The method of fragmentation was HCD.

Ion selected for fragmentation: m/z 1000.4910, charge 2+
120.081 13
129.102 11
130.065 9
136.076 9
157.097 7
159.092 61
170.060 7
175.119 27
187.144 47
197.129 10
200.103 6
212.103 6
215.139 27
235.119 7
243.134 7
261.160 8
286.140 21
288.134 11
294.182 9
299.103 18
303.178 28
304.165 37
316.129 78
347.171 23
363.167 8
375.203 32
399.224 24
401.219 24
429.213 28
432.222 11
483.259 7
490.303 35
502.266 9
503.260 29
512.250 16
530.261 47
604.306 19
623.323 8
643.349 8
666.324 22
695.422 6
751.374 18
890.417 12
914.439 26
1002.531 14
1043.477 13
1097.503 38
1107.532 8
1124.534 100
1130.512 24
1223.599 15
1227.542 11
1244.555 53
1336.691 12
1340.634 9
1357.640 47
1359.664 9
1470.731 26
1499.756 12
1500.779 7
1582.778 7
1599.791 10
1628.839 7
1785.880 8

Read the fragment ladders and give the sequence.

The neutral mass of the precursor (m/z 1000.4910, 2+) is 1998.967 Da.

Start at 19.018 (water plus a proton) and follow the y series from the C-terminus:
y1 175.119: +156.101 = R
y2 303.178: +128.059 = Q
y3 432.222: +129.044 = E
y4 503.260: +71.038 = A
y5 604.306: +101.046 = T
y6 751.374: +147.068 = F
y7 914.439: +163.065 = Y
y8 1043.477: +129.038 = E
y9 1130.512: +87.035 = S
y10 1244.555: +114.043 = N
y11 1357.640: +113.085 = L/I
y12 1470.731: +113.091 = L/I
MH+ minus the last y ion: 529.24 = a stretch that the mass alone does not identify

Here is the b series, read from the N-terminus and starting from a proton (1.007):
b2 215.139: +214.132 = a gap consistent with L/I + T
b3 401.219: +186.080 = W
b4 530.261: +129.042 = E
b5 643.349: +113.088 = L/I

Partial sequence: (214.132 Da)WELLNSEYFTAEQR. Leu and Ile weigh the same, so both are written L.

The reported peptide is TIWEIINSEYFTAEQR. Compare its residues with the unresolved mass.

TI accounts for the 214.132 gap (calc. 214.132).
Calculated mass 1998.969 Da; observed 1998.967 Da.

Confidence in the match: 0.99
Annotation: 120.081 = imm. F | 136.076 = imm. Y | 159.092 = imm. W | 175.119 = y1 | 187.144 = a2 | 197.129 = b2-H2O | 215.139 = b2 | 243.134 = internal-EI | 288.134 = internal-WE-CO | 303.178 = y2 | 316.129 = internal-WE | 401.219 = b3 | 429.213 = internal-IWE | 432.222 = y3 | 502.266 = a4 | 503.260 = y4 | 512.250 = b4-H2O | 530.261 = b4 | 604.306 = y5 | 643.349 = b5 | 751.374 = y6 | 914.439 = y7 | 1043.477 = y8 | 1130.512 = y9 | 1227.542 = y10-NH3 | 1244.555 = y10 | 1357.640 = y11 | 1470.731 = y12